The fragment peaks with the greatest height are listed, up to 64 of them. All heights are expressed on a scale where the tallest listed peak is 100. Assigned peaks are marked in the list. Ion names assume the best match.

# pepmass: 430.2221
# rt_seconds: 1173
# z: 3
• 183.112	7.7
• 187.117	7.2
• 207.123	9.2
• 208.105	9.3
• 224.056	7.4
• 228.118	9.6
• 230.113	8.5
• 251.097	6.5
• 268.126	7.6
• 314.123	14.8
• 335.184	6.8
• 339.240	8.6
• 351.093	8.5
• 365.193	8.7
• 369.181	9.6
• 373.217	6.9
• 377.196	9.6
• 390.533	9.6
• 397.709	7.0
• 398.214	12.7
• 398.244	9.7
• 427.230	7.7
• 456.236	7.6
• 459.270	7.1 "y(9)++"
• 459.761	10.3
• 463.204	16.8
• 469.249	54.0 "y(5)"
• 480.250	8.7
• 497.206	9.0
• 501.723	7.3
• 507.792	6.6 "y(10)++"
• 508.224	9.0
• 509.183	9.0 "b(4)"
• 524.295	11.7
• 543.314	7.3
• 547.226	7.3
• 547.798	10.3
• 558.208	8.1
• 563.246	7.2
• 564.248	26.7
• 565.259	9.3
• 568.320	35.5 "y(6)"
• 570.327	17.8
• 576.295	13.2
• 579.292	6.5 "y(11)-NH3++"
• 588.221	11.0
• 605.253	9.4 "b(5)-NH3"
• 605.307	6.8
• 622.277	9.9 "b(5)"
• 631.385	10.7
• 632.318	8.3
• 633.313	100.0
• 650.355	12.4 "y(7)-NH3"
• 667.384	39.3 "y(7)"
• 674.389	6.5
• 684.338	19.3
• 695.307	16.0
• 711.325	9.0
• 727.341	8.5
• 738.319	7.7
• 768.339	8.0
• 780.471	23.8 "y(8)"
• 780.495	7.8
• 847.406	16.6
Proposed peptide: NC[Carbamidomethyl]PHIVVGT[Dehydrated]PGR (prob. 0.80)
Measured neutral mass: 1287.644 Da

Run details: Taxonomy: Homo sapiens. Tissue ground under liquid nitrogen, lysed, TCA precipitated, trypsin digested; phosphopeptides enriched by IMAC; nanoElute reversed-phase gradient, timsTOF Pro in PASEF mode. Experimental condition: material: esophagogastric junction tissue. The proteins were cleaved with trypsin.